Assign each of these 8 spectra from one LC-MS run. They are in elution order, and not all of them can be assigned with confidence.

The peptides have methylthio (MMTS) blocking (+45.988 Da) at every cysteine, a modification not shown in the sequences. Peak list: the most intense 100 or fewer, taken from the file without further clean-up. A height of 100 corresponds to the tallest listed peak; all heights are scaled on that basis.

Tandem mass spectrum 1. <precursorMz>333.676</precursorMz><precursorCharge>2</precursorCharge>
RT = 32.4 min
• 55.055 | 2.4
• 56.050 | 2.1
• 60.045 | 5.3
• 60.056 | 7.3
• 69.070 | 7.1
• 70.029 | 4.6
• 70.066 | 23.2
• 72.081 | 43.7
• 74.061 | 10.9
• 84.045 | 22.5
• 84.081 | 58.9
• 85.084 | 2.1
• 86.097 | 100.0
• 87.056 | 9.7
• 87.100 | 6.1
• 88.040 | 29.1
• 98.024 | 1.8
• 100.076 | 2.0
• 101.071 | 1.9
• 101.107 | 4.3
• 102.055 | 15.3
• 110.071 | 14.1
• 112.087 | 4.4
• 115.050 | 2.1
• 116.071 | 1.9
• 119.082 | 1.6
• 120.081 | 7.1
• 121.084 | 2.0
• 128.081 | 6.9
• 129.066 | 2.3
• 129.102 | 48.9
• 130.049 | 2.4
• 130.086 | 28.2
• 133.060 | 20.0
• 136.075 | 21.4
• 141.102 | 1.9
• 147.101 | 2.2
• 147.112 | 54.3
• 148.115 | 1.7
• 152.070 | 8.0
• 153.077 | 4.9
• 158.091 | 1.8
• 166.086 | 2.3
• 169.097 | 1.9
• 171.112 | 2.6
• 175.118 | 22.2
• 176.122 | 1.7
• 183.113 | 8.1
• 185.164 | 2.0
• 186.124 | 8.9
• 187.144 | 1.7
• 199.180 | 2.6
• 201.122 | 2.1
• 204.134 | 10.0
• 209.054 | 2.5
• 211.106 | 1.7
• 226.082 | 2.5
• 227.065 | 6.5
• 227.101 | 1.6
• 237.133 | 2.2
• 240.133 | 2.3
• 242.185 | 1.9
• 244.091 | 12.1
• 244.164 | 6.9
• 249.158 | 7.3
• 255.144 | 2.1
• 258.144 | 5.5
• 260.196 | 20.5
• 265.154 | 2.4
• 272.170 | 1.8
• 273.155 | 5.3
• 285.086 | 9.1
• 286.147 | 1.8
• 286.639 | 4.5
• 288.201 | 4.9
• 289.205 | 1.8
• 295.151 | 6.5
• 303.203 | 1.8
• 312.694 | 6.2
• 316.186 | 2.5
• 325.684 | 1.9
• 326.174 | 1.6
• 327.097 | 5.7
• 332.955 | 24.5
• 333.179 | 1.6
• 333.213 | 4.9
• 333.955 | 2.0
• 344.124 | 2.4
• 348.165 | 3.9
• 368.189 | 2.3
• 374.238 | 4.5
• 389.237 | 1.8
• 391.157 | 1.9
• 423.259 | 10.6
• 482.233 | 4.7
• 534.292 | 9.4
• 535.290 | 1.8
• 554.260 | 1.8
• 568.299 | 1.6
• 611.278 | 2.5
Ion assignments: no ion series assigned
Possible identities: unassigned

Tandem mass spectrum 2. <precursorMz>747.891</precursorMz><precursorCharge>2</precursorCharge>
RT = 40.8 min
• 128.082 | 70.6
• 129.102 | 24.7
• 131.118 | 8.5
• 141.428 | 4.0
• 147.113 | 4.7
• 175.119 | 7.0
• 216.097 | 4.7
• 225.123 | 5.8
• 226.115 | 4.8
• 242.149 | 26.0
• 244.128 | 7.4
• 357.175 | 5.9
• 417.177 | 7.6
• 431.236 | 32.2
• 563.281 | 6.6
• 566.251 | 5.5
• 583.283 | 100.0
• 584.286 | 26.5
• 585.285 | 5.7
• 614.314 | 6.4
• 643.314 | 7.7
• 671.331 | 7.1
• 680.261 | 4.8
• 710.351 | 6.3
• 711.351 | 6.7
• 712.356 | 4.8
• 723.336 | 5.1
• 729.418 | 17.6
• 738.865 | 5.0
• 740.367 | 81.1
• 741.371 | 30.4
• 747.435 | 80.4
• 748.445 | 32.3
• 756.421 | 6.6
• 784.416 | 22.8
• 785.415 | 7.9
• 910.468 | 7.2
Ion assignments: no ion series assigned
Possible identities: unidentified

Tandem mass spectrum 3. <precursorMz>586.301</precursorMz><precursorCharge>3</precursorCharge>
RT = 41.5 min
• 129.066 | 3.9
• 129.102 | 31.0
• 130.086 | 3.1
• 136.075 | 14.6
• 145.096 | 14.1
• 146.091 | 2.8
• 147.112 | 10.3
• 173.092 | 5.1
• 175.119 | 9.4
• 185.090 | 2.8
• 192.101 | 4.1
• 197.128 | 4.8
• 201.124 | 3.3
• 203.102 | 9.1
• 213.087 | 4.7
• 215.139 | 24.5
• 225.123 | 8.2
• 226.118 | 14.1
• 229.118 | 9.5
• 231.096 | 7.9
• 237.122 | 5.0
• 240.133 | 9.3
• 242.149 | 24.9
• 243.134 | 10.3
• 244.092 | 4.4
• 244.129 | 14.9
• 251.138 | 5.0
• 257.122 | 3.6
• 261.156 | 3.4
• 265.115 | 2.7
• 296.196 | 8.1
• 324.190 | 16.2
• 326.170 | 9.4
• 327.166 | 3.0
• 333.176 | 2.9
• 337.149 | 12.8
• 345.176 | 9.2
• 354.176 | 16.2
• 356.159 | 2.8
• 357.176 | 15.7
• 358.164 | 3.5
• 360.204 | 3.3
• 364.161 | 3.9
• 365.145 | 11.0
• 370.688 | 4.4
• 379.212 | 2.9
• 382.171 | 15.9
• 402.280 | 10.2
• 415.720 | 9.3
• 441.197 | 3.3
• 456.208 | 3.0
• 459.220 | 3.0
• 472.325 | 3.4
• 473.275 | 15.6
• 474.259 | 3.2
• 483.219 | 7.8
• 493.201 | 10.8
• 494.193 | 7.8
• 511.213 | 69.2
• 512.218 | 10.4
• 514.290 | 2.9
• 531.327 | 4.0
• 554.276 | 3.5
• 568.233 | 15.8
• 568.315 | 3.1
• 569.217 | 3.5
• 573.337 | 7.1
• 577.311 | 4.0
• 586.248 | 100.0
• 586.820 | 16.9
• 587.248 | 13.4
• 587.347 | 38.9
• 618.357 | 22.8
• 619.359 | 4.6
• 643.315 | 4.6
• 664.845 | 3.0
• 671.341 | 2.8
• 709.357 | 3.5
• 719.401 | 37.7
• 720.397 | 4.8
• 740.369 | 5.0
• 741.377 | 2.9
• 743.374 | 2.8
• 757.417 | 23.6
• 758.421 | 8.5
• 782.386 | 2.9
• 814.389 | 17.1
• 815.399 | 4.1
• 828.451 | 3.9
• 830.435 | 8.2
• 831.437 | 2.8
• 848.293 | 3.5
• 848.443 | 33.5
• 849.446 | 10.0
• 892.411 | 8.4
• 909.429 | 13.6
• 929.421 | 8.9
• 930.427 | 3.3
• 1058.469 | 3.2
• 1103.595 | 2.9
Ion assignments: y1 147.11 | y5 573.34 | y7 757.42 | y7^2 379.21 | y8 828.45 | y10 1103.60 | y12^2 664.85 | b2 173.09 | b7 782.39 | y1-H2O 129.10 | y1-NH3 130.09 | a2 145.10 | y7 13C 758.42
Possible identities:
1. TAQQPQQFAPSPSNKK	0.70
2. none of these	0.30

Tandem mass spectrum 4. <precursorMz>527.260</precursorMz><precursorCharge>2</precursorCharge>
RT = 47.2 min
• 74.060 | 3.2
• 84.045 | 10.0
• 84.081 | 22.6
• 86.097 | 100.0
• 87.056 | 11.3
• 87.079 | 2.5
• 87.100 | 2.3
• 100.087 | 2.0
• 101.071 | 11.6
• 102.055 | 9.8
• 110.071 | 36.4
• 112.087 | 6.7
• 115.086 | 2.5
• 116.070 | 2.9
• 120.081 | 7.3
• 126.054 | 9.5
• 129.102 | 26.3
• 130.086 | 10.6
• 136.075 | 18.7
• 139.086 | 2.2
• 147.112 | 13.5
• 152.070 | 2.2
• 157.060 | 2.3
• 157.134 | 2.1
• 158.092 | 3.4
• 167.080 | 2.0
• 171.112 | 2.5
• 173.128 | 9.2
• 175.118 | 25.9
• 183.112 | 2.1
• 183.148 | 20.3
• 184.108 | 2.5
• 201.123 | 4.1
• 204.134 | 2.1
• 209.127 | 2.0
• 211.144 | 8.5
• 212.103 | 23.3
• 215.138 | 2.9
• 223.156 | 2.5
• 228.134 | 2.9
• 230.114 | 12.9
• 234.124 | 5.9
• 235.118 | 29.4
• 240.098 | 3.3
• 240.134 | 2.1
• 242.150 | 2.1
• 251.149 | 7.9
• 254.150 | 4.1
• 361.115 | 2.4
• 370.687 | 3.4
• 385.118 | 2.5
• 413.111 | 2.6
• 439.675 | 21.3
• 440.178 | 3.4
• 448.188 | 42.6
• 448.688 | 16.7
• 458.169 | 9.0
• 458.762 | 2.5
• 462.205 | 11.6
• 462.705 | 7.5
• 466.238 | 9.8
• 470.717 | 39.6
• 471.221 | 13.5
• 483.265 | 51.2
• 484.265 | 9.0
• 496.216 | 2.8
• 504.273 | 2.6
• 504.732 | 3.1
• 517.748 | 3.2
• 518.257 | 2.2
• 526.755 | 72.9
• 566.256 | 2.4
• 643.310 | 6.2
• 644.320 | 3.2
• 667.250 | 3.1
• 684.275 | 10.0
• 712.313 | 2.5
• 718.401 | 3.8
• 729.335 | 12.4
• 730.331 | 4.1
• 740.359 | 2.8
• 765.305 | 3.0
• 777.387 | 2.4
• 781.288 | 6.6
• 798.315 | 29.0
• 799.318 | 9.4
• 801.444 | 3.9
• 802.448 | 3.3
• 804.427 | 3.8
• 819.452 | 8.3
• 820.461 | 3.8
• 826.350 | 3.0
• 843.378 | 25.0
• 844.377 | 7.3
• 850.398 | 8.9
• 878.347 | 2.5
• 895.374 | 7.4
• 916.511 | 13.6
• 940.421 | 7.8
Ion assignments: no ion series assigned
Possible identities: no reliable match

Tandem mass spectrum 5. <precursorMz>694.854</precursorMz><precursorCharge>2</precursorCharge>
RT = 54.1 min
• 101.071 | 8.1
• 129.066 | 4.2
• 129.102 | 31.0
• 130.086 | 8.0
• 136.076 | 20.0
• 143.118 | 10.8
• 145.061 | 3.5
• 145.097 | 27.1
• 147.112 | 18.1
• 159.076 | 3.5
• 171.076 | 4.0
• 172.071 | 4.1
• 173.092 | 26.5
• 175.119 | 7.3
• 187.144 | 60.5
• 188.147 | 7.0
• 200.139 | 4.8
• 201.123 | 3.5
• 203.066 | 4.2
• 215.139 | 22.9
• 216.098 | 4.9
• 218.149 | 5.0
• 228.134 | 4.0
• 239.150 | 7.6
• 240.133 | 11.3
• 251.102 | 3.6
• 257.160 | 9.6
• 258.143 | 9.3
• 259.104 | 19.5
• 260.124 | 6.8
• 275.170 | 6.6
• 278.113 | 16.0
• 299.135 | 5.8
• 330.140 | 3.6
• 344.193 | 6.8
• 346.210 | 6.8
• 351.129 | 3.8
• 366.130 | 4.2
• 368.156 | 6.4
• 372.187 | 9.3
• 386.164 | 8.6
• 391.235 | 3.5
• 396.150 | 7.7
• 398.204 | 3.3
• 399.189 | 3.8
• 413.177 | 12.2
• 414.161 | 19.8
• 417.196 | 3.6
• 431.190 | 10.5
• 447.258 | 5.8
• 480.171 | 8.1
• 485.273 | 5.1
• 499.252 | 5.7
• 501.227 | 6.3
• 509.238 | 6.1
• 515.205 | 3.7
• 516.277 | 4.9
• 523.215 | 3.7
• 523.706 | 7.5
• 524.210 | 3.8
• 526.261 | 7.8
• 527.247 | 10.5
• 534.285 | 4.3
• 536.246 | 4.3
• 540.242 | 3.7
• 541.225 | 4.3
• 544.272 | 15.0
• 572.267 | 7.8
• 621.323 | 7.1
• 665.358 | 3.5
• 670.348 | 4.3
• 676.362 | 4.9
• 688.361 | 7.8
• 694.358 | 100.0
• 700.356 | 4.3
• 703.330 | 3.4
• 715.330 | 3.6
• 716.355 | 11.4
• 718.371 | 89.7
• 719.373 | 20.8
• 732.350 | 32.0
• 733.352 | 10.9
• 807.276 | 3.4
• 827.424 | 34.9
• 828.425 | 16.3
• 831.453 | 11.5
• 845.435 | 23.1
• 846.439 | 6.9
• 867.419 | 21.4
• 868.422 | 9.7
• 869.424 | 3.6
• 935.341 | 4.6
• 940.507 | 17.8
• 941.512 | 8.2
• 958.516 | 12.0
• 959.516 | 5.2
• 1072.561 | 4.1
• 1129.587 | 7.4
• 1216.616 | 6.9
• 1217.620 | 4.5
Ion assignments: no ion series assigned
Possible identities: none found

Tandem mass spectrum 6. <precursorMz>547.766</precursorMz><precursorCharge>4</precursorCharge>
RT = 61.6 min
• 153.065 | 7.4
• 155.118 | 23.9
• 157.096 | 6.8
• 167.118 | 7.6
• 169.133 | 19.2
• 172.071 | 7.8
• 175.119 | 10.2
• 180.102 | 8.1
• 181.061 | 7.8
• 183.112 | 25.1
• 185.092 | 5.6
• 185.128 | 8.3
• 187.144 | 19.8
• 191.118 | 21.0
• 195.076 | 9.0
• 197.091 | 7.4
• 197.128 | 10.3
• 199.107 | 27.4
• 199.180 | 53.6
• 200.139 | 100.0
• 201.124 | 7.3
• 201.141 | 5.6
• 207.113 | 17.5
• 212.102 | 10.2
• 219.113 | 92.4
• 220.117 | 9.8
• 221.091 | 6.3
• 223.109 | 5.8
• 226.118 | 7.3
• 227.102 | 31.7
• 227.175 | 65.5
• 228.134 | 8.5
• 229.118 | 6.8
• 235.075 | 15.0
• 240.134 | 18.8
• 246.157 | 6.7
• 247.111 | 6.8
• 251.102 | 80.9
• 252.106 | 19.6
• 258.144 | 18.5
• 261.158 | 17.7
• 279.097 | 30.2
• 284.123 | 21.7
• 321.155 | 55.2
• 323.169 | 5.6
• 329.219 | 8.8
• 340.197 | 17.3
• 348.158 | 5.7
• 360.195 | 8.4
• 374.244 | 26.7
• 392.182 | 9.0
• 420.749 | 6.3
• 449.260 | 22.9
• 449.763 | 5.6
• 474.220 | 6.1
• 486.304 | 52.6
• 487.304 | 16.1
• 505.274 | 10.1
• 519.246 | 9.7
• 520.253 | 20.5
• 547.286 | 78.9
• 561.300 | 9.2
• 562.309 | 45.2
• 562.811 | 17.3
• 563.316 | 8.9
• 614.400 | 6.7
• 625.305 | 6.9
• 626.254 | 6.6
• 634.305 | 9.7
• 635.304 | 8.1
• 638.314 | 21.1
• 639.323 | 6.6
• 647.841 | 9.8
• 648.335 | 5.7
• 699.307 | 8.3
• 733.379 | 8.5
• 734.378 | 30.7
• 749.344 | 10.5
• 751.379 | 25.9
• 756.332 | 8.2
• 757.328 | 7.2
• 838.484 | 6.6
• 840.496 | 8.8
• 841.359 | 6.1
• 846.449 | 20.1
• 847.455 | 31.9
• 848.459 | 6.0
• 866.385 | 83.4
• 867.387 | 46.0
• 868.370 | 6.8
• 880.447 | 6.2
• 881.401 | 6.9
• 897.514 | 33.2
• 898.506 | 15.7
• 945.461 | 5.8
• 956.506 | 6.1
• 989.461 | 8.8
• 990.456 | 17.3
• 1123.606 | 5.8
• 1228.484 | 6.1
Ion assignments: no ion series assigned
Possible identities: unknown

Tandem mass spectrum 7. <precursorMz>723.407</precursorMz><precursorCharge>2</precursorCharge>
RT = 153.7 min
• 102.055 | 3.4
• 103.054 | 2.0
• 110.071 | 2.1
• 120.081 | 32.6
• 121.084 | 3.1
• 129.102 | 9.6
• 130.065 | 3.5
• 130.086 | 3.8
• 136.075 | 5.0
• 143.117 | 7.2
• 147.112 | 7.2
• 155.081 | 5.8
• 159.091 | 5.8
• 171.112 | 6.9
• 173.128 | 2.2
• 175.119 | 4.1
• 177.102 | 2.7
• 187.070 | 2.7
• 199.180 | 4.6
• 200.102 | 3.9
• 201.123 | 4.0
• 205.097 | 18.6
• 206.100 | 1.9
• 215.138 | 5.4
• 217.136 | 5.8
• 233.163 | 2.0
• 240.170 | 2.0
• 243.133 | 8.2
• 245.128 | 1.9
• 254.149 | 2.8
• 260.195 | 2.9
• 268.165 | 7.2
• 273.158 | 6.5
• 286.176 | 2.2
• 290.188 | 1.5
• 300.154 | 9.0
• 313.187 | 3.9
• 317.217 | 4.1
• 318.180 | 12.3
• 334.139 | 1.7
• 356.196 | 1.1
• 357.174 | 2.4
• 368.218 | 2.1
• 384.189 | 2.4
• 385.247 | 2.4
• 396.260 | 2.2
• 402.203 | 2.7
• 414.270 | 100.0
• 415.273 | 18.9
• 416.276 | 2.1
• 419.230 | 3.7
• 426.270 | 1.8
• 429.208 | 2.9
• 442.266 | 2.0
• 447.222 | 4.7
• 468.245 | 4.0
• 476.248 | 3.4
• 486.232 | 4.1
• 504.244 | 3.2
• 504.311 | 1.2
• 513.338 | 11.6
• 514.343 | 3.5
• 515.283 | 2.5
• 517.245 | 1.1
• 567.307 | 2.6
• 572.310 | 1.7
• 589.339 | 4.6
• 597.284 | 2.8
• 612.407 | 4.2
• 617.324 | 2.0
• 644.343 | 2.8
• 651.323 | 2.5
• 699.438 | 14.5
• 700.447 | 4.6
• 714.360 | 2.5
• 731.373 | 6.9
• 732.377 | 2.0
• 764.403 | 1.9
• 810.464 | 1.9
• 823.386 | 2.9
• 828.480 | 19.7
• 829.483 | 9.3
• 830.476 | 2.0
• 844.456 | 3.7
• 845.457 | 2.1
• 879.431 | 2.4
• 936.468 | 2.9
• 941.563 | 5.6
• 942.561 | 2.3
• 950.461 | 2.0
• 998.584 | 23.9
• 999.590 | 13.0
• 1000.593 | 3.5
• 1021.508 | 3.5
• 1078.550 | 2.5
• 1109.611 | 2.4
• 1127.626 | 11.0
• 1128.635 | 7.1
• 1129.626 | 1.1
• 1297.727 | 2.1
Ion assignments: no ion series assigned
Possible identities: no confident match

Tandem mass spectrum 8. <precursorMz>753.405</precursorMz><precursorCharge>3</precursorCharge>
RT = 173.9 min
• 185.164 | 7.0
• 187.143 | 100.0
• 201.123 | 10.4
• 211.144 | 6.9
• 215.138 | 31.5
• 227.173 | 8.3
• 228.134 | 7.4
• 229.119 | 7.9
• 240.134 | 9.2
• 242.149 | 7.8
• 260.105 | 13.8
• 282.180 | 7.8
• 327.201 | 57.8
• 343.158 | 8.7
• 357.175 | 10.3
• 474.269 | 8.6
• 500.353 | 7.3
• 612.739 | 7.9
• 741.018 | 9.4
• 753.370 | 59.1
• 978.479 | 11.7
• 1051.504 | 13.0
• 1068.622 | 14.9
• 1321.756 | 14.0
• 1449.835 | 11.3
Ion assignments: no ion series assigned
Possible identities: no reliable match

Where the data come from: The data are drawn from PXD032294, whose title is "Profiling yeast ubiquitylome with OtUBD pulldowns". Derived from Saccharomyces cerevisiae. Peptides were generated by digestion with trypsin. MS/MS acquired on Q Exactive.